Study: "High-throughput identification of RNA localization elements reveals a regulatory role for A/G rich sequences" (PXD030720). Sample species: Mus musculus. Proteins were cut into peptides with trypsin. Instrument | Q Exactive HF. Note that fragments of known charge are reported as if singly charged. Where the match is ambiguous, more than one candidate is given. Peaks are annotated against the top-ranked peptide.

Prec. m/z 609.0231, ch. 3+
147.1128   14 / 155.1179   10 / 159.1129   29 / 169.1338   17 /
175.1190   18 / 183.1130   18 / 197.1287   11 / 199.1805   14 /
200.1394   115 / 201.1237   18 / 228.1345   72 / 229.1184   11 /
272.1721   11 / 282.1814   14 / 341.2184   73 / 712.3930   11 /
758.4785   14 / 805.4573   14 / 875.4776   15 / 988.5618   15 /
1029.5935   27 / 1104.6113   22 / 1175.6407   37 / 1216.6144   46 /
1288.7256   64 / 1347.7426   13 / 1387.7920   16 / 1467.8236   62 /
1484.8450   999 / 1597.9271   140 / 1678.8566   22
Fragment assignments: 175.1190 -> y1 +R, 272.1721 -> y2 +P, 1104.6113 -> y10, 1175.6407 -> y11 +A, 1288.7256 -> y12 +L, 1387.7920 -> y13 +V, 1484.8450 -> y14 +P, 1597.9271 -> y15 +L, 228.1345 -> b2 +NL, 341.2184 -> b3 +L, 1467.8236 -> y14-NH3, 200.1394 -> a2, 169.1338 -> internal PV-CO, 197.1287 -> internal PV
Candidates, best first:
* NLLPVLAQHVAGPSRPR (99%)
Mods: none
Theoretical neutral mass: 1824.0482 Da
Precursor mass error: -0.4 ppm
Share of listed intensity explained: 84%
Bond coverage: 8 of 16
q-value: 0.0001
Protein: Myb-binding protein 1A (Mybbp1a, Q7TPV4)